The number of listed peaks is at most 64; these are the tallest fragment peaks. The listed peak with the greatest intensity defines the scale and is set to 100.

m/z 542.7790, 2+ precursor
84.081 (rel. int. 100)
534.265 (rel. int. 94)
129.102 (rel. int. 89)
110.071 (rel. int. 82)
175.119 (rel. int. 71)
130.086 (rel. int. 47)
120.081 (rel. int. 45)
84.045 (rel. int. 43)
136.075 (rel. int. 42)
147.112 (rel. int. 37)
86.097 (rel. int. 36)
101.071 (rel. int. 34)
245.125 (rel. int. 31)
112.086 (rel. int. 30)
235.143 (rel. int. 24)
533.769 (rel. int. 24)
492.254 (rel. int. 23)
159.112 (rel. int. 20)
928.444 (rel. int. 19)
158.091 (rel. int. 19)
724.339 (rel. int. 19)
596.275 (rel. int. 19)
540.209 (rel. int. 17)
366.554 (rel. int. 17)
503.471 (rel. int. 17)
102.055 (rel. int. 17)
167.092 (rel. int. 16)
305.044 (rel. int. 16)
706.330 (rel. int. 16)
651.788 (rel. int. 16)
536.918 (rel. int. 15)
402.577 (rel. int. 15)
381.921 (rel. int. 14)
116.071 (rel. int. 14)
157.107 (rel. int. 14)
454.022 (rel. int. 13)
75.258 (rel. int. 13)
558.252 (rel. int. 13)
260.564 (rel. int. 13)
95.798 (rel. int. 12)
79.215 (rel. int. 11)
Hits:
* RFYEQVSR: 95%
Precursor error: -2.5 ppm
Intensity explained: 44%
Backbone bonds with an ion: 4 of 7
Protein: Putative Acyltransferase (NITMOv2_0358, A0A0K2G7E9)
Protein's organism: Nitrospira moscoviensis
Order not fixed by the main ion series: F2-E4, V6-S7
Marked peaks: 84.045: E-H2O immonium; 101.071: Q immonium; 102.055: E immonium; 112.086: R-NH3 immonium; 120.081: F immonium; 136.075: Y immonium; 157.107: y1-H2O; 158.091: y1-NH3; 175.119: y1; 245.125: y2-NH3; 533.769: precursor-H2O(2+); 534.265: precursor-NH3(2+); 596.275: b4; 706.330: b5-H2O; 724.339: b5; 928.444: y7

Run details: Biological source: Nitrospira moscoviensis. Conditions of this sample: run type: fraction series; strain: M-1; genome: NZ_CP011801.1; material: cells; medium: NOB mineral salts medium with nitrite; setting: membrane bioreactor, steady state; extract: soluble protein fraction, high pH reversed-phase fractionated; fraction: high pH fraction 3. Enzyme used for proteolysis: trypsin. The mass spectrometer used for acquisition was Q Exactive.